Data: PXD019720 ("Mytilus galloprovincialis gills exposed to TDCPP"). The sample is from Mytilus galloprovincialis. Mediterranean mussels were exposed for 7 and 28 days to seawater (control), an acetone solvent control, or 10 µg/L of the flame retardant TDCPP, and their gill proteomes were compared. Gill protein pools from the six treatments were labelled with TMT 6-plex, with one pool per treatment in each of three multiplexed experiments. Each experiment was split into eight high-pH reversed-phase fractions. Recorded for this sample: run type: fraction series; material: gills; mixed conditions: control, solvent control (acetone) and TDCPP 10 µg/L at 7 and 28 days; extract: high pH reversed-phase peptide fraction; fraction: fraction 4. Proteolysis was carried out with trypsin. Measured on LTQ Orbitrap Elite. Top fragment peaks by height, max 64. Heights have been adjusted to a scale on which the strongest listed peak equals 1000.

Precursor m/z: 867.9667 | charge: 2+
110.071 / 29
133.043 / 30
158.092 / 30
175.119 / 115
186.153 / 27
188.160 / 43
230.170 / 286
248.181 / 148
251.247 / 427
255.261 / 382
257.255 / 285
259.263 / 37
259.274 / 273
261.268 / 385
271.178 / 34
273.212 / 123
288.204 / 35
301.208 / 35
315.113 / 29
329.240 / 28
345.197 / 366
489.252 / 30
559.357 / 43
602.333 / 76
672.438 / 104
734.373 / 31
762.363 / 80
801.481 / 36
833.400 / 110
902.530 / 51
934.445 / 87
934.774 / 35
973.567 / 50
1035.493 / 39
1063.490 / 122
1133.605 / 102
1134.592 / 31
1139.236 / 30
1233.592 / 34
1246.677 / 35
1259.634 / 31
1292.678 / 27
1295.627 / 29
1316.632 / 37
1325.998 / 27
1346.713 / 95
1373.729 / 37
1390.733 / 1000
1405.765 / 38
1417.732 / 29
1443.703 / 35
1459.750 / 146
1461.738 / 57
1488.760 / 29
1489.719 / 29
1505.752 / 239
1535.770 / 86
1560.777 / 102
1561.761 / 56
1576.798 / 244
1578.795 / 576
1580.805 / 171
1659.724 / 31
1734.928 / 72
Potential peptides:
#1 [TMT6plex]-N[Deamidated]GSIC[Carbamidomethyl]ATELGTLLR [99%]
Formula: C70[13C]4H128N19[15N]O25S | Calculated mass: 1733.9185 Da | Intensity explained: 40% | Backbone bonds with an ion: 11 of 13 | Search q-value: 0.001 | Precursor neutral mass: 1733.919 Da | Order not fixed by the main ion series: G2-S3, T11-L12
Peak labels:
ion	m/z
imm C(cam)	133.043
y1-17	158.092
y1	175.119
tag ion	230.170
y2-17	271.178
y2	288.204
b1	345.197
b3	489.252
y5	559.357
b4	602.333
y6	672.438
a5	734.373
b5	762.363
y7	801.481
b6	833.400
y8	902.530
b7	934.445
y9	973.567
a8	1035.493
b8	1063.490
y10	1133.605
b10	1233.592
y11	1246.677
b11-18	1316.632
y13	1390.733
precursor	1734.928